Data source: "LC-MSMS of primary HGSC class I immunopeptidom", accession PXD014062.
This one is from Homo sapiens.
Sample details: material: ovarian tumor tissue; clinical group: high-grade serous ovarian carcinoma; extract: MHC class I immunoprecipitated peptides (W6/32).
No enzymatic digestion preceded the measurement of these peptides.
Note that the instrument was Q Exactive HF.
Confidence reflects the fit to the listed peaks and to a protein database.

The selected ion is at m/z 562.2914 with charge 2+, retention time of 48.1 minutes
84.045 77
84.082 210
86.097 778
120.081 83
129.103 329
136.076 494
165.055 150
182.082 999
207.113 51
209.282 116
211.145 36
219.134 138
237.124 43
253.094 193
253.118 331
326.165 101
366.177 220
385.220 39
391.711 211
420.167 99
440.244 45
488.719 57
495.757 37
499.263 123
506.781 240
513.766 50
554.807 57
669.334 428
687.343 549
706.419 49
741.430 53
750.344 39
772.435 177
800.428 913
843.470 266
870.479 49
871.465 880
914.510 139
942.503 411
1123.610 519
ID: RQVDSTLAAY
Estimated confidence: 99%
Chemical formula: C48H78N14O17 | Monoisotopic mass: 1122.5669 Da | Precursor mass error: +1.2 ppm | Explained intensity: 69% | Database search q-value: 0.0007 | Species: Homo sapiens | Stretches of unproven order: R1-D4, S5-T6
Fragment matches:
mz,ion
84.045,imm(Q-NH3)
86.097,imm(L/I)
136.076,imm(Y)
182.082,y1
253.118,y2
391.711,b7-H2O^2
499.263,b4
669.334,b6-H2O
687.343,b6
772.435,a7
800.428,b7
843.470,a8
871.465,b8
914.510,a9
942.503,b9